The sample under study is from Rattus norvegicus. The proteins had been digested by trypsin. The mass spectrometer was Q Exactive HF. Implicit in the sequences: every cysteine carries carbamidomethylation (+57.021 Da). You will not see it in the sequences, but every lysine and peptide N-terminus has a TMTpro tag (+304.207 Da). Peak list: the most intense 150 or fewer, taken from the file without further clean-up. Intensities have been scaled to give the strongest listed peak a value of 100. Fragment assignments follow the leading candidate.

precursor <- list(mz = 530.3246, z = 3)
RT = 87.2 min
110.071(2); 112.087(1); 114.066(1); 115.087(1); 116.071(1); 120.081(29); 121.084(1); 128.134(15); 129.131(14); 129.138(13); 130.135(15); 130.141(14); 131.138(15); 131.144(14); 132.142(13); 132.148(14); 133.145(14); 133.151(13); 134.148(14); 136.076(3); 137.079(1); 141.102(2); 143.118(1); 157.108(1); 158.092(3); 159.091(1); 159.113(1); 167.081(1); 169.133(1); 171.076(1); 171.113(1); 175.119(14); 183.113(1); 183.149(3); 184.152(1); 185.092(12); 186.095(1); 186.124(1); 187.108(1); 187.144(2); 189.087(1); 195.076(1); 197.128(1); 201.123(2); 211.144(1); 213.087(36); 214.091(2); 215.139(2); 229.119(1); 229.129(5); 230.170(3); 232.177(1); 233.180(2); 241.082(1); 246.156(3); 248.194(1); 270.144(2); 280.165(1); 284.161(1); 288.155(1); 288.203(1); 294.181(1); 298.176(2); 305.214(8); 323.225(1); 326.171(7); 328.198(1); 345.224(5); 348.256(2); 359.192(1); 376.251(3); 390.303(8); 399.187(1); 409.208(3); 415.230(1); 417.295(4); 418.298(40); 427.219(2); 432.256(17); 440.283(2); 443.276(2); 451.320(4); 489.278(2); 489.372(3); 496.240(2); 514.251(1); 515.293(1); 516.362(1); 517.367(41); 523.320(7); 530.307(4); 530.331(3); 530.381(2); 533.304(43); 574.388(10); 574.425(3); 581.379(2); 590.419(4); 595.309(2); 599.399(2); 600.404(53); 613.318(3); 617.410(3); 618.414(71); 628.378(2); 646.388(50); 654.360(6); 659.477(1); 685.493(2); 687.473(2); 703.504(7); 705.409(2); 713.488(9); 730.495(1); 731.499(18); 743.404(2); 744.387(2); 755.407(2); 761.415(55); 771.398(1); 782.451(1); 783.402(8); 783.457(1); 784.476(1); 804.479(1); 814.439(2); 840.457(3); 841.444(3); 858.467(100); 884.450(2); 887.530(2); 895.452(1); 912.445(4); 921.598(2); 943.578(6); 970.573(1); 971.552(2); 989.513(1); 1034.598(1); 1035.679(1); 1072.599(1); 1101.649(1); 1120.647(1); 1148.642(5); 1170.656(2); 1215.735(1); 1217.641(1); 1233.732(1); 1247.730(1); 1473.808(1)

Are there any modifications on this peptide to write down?
Nope.

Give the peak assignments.
175.119 (y1), 246.156 (y2), 345.224 (y3), 432.256 (y4), 533.304 (y5), 646.388 (y6), 761.415 (y7), 858.467 (y8), 971.552 (y9), 1072.599 (y10), 418.298 (b1), 517.367 (b2), 618.414 (b3), 731.499 (b4), 943.578 (b6), 157.108 (y1-H2O), 158.092 (y1-NH3), 229.129 (y2-NH3), 328.198 (y3-NH3), 415.230 (y4-NH3), 515.293 (y5-H2O), 628.378 (y6-H2O), 743.404 (y7-H2O), 744.387 (y7-NH3), 840.457 (y8-H2O), 841.444 (y8-NH3), 600.404 (b3-H2O), 713.488 (b4-H2O), 390.303 (a1), 489.372 (a2), 590.419 (a3), 703.504 (a4), 143.118 (VA-CO internal), 159.113 (SV-CO internal), 171.076 (TS-H2O internal), 171.113 (VA internal), 183.113 (VT-H2O internal), 183.149 (LP-CO internal), 185.092 (PD-CO internal), 187.108 (SV internal), 187.144 (TL-CO internal), 189.087 (TS internal), 197.128 (TL-H2O internal), 201.123 (VT internal), 211.144 (LP internal), 213.087 (PD internal), 215.139 (TL internal), 229.119 (DI internal), 270.144 (TSV-H2O internal), 288.155 (TSV internal), 326.171 (LPD internal), 359.192 (TSVA internal), 427.219 (TLPD internal), 514.251 (PDITS internal), 613.318 (PDITSV internal), 112.087 (Imm-R-NH3), 305.214 (cleaved tag), 128.134 (tag reporter), 129.131 (tag reporter), 129.138 (tag reporter), 130.135 (tag reporter), 130.141 (tag reporter), 131.138 (tag reporter), 131.144 (tag reporter), 132.142 (tag reporter), 132.148 (tag reporter), 133.145 (tag reporter), 133.151 (tag reporter), 134.148 (tag reporter), 184.152 (LP-CO internal M+1), 186.095 (PD-CO internal M+1), 214.091 (PD internal M+1)

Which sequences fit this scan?
1. LVTLPDITSVAR, probability 99%

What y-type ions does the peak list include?
y1, y2, y3, y4, y5, y6, y7, y8, y9 and y10.

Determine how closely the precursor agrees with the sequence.
m/z (calc) = 530.3246; error = 0.0 ppm.

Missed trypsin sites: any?
The peptide contains none.